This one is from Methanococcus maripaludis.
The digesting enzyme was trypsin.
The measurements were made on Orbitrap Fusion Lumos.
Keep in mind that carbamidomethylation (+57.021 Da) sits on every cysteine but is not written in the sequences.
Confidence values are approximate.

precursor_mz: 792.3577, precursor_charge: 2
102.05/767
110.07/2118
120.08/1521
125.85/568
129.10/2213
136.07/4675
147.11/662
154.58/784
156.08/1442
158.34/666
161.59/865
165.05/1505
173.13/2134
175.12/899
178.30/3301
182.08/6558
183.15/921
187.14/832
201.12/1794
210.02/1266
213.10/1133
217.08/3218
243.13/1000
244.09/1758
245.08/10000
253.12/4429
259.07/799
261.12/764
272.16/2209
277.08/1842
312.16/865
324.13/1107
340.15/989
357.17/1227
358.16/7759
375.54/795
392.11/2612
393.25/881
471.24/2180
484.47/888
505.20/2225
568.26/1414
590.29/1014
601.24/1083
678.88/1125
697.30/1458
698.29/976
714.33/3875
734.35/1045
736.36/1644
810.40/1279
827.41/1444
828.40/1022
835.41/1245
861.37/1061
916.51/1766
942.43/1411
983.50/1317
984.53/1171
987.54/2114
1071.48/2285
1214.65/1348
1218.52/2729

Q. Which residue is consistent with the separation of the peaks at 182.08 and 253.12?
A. gap=71.04; residue=alanine (A); residue mass=71.04

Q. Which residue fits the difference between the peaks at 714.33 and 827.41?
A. Here the gap is 113.08, a match for leucine or isoleucine (L/I) with its residue mass of 113.08.

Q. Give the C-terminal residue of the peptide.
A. Tyrosine (Y)

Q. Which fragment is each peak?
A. 182.08 is y1+, 253.12 is y2+, 245.08 is b2+, 358.16 is b3+, 471.24 is b4+, 714.33 is b6+, 827.41 is b7+, 1071.48 is b9+, 1218.52 is b10+, 340.15 is b3-H2O+, 568.26 is b5-NH3+, 697.30 is b6-NH3+, 217.08 is a2+, 243.13 is int EL, 244.09 is int NE, 259.07 is int EM[Oxidation]-H2O, 277.08 is int EM[Oxidation], 357.17 is int LNE, 392.11 is int DEM[Oxidation], 505.20 is int IDEM[Oxidation], 102.05 is imm(E), 136.07 is imm(Y)

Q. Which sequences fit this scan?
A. {"DELLNEIDEM[Oxidation]IAY": "99%"}

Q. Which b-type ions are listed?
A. b2, b3, b4, b6, b7, b9 and b10.